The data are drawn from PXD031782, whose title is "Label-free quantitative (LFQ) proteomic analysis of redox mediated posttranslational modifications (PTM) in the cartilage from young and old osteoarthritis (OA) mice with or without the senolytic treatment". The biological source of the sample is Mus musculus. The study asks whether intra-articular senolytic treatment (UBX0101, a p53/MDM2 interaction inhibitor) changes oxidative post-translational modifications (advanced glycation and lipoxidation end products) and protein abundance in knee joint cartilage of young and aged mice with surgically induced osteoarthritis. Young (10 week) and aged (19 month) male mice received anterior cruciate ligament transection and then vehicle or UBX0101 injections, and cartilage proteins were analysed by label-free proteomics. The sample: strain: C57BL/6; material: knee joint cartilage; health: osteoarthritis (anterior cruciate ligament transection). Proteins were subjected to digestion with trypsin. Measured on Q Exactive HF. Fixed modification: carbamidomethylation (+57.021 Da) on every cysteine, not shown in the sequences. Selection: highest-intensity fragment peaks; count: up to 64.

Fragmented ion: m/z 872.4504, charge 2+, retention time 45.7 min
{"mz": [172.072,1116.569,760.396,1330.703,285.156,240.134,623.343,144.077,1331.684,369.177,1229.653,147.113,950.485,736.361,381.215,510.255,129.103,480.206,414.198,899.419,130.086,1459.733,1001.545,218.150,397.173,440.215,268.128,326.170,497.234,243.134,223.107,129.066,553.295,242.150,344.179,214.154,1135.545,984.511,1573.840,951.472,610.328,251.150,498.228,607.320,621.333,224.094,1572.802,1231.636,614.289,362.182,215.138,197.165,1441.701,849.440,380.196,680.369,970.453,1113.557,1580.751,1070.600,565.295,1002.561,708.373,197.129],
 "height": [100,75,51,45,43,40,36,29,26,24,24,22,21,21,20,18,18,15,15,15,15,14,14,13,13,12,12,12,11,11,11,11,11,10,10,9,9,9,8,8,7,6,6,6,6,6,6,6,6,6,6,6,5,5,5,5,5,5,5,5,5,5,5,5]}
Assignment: [Carbamyl]-QLETIDQLHLEYAK
Certainty: 80%
Could also be: another sequence or form, probability 20%
Ions assigned:
y1-H2O 129.103
y1-NH3 130.086
a1 144.077
y1 147.113
b1 172.072
int TI-H2O 197.129
int QL-CO 214.154
int TI 215.138
y2 218.150
int QL 242.150
int LE 243.134
int LH 251.150
b2-NH3 268.128
b2 285.156
int LET-H2O 326.170
int LET 344.179
int HLE-H2O 362.182
int HLE 380.196
y3 381.215
b3-NH3 397.173
b3 414.198
b4-H2O 497.234
y4 510.255
y5 623.343
y6 760.396
b8 984.511
y8 1001.545
y9 1116.569
y10 1229.653
y11 1330.703
y12 1459.733
b13-NH3 1580.751